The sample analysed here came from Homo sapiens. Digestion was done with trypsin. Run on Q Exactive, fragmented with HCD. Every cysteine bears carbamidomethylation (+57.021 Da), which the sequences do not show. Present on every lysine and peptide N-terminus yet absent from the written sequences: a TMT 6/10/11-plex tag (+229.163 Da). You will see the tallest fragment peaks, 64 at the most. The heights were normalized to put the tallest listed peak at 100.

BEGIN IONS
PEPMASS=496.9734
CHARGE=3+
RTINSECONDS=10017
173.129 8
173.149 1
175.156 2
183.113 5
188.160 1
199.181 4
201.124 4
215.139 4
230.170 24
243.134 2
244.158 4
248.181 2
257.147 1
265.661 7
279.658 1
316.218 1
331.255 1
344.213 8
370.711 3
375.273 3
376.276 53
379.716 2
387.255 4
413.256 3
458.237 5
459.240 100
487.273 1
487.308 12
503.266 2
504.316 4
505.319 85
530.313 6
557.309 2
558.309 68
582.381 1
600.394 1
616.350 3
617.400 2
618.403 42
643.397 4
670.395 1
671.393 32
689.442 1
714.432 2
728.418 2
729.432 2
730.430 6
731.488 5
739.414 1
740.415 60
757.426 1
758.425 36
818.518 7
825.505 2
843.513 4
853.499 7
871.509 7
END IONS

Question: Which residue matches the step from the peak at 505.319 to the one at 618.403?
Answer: The gap is 113.084, which matches leucine or isoleucine (L/I), residue mass 113.084.

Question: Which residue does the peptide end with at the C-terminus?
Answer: It is lysine (K).

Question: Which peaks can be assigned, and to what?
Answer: 173.129 (int. LS-28), 183.113 (int. LS-18), 201.124 (int. LS), 215.139 (int. LE-28), 230.170 (tag ion), 243.134 (int. LE), 244.158 (y2-18^2+), 316.218 (a1), 344.213 (b1), 376.276 (y1), 459.240 (b2), 487.308 (y2-18), 505.319 (y2), 530.313 (a3), 558.309 (b3), 600.394 (y3-18), 618.403 (y3), 643.397 (a4), 671.393 (b4), 730.430 (a5), 731.488 (y4), 740.415 (b5-18), 758.425 (b5), 818.518 (y5), 843.513 (a6), 853.499 (b6-18), 871.509 (b6)

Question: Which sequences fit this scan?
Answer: NDVLSLLEK
Estimated probability: 0.99

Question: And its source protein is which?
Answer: 14-3-3 protein zeta/delta (YWHAZ, P63104), residues 95 to 103.

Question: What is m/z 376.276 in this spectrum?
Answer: The peak at m/z 376.276 belongs to y1, i.e. the last residue (K), charge 1+.

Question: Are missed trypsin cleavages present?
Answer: Zero.